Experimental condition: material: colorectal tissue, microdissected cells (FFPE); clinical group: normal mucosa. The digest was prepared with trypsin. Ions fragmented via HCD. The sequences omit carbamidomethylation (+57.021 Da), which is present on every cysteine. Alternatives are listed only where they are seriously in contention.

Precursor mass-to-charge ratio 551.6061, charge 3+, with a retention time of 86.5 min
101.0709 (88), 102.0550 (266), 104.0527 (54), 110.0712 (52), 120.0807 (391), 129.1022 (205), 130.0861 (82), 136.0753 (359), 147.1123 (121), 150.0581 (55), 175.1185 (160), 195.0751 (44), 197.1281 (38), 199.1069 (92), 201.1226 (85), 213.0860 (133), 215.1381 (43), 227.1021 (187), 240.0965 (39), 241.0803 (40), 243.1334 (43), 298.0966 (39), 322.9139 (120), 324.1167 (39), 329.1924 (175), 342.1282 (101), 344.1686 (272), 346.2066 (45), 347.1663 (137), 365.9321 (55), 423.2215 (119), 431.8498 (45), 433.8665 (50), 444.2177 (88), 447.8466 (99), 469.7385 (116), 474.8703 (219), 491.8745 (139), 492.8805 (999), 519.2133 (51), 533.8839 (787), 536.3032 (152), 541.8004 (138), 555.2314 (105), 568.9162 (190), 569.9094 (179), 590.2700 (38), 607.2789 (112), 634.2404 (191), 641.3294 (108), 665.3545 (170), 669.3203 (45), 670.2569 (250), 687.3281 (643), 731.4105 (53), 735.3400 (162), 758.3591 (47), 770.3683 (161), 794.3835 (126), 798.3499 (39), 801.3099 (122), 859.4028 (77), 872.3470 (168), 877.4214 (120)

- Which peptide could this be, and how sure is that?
  PEPVLEETAPEDAQK [secure, 99%]

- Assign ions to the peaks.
  687.33 = y(6) | 344.17 = y(6)++ | 102.06 = imm(E) | 129.10 = y(1)-H2O | 227.10 = b(2) | 665.35 = b(6) | 536.30 = b(5) | 794.38 = b(7) | 147.11 = y(1) | 877.42 = b(8)-H2O | 423.22 = b(4) | 607.28 = y(11)-NH3++ | 342.13 = int(PED) | 199.11 = a(2) | 444.22 = y(4)-NH3 | 101.07 = imm(Q) | 130.09 = y(1)-NH3 | 859.40 = y(8) | 758.36 = y(7) | 346.21 = y(3) | 669.32 = y(6)-H2O | 324.12 = int(PED-H2O) | 590.27 = y(5)

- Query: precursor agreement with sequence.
  The calculated value is m/z 551.6053, and the resulting error is +1.4 ppm.